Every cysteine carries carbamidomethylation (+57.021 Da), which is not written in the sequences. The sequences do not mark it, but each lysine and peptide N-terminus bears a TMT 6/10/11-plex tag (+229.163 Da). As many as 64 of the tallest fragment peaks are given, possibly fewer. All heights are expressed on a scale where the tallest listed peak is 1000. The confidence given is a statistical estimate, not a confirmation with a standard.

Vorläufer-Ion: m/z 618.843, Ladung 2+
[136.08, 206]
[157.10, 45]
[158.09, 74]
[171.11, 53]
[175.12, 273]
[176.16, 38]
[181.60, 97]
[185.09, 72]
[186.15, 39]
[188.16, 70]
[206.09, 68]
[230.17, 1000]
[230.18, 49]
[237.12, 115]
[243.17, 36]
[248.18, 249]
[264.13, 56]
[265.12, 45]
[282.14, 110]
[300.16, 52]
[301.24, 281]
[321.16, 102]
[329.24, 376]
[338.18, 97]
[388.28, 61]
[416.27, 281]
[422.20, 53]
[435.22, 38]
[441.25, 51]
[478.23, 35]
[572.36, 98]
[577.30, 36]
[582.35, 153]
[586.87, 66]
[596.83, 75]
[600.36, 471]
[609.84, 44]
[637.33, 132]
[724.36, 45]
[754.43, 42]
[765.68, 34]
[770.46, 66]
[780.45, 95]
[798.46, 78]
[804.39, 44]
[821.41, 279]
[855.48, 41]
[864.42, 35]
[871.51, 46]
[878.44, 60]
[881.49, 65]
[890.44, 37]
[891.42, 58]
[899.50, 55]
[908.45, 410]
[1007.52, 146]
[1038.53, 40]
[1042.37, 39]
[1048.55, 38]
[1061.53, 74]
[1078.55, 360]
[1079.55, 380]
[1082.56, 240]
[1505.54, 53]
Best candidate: VSPSPTTYR, probability 99%
Mods: only the fixed ones
Chemical formula: C52[13C]4H90N13[15N]O17
Explained intensity: 68%
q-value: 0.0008
Protein: Breakpoint cluster region protein (Bcr, F1LXF1)
Protein positions: 355-363
Organism: Rattus norvegicus
Neutral mass: 1235.671 Da
Stretches of unproven order: P5-T6
What each peak is: tag ion = 230.17, b4 = 600.36, y8 = 908.45, b1 = 329.24, b2 = 416.27, a1 = 301.24, y7 = 821.41, y1 = 175.12, immonium Y = 136.08, b4-H2O = 582.35, y5 = 637.33, internal TY-CO = 237.12, internal PSP = 282.14, y2-NH3 = 321.16, a4 = 572.36, y2 = 338.18, b6-H2O = 780.45, b6 = 798.46, y1-NH3 = 158.09, internal SP = 185.09, a6 = 770.46, b7-H2O = 881.49, a2 = 388.28, y8-NH3 = 891.42, internal PSP-H2O = 264.13, b7 = 899.50, y3-NH3 = 422.20, internal PTT = 300.16, a7 = 871.51, y6 = 724.36, internal SP-CO = 157.10, internal TY = 265.12, y7-NH3 = 804.39, precursor-H2O(2+) = 609.84, y8-H2O = 890.44

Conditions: Biological source: Rattus norvegicus. Experimental condition: material: whole brain. Peptides were generated by digestion with trypsin. Acquisition: HCD on Orbitrap Fusion.